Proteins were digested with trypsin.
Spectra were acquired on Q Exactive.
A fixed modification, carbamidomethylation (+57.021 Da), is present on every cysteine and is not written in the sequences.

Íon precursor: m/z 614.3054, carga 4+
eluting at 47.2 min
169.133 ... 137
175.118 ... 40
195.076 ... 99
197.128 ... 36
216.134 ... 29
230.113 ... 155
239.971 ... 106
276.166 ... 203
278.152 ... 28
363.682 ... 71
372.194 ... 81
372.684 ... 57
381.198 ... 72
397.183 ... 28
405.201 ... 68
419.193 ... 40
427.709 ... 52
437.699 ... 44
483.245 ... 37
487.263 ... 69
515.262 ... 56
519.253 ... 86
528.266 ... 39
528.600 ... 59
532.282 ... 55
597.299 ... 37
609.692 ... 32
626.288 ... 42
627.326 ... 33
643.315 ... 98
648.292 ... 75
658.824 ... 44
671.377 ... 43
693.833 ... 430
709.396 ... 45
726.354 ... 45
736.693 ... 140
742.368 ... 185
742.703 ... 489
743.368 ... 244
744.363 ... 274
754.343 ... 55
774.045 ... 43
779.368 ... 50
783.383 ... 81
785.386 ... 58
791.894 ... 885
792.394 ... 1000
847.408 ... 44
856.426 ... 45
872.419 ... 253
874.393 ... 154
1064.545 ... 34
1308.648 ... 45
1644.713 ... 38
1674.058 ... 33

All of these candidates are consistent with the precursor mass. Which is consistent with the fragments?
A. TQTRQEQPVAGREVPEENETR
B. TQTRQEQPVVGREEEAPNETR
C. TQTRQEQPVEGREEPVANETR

A, i.e. TQTRQEQPVAGREVPEENETR. Matches (b and y ions) = 16 for A, 13 for B and 13 for C.

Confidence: almost certain, 99%
Annotated peaks: {"internal-PV-CO": 169.133, "y1": 175.118, "internal-PV": 197.128, "b2": 230.113, "y2": 276.166, "b6-H2O++": 363.682, "b6++": 372.684, "b7-H2O++": 427.709, "y7++": 437.699, "b4": 487.263, "y4": 519.253, "y14+++": 528.266, "y14+++ iso1": 528.600, "y5": 648.292, "y12++": 693.833, "b6-H2O": 726.354, "y19+++": 742.368, "y13++": 743.368, "b6": 744.363, "y14-NH3++": 783.383, "y14++": 791.894, "y14++ iso1": 792.394, "y15-NH3++": 847.408, "b7": 872.419, "y7": 874.393}